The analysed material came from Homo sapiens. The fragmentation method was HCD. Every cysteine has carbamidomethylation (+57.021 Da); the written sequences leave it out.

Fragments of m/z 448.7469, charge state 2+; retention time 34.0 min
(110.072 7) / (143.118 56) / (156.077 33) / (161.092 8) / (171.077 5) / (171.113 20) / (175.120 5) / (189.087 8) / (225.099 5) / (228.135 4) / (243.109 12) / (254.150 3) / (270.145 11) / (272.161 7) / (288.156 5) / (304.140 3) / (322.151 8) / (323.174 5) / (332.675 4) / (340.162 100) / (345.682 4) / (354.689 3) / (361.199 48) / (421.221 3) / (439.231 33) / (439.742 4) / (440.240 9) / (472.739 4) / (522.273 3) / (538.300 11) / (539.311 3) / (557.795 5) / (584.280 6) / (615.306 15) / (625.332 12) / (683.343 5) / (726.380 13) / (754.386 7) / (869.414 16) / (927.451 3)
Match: GITSVVPSH 99%
Modified residues: none; Calculated mass: 895.4763 Da; Precursor error: +3.2 ppm; Bond coverage: 7 of 8; Organism: Homo sapiens; Observed mass: 895.479 Da; Stretches of unproven order: G1-I2
Matched peaks:
(110.072 7) "immonium H" / (143.118 56) "a2" / (156.077 33) "y1" / (161.092 8) "internal TS-28" / (171.077 5) "internal TS-18" / (171.113 20) "b2" / (175.120 5) "?" / (189.087 8) "internal TS" / (225.099 5) "y2-18" / (228.135 4) "?" / (243.109 12) "y2" / (254.150 3) "b3-18" / (270.145 11) "internal TSV-18" / (272.161 7) "b3" / (288.156 5) "internal TSV" / (304.140 3) "?" / (322.151 8) "y3-18" / (323.174 5) "?" / (332.675 4) "?" / (340.162 100) "y3" / (345.682 4) "?" / (354.689 3) "y7-18^2+" / (361.199 48) "?" / (421.221 3) "y4-18" / (439.231 33) "y4" / (439.742 4) "prec-18^2+" / (440.240 9) "?" / (472.739 4) "?" / (522.273 3) "?" / (538.300 11) "y5" / (539.311 3) "?" / (557.795 5) "?" / (584.280 6) "?" / (615.306 15) "?" / (625.332 12) "y6" / (683.343 5) "?" / (726.380 13) "y7" / (754.386 7) "?" / (869.414 16) "?" / (927.451 3) "?"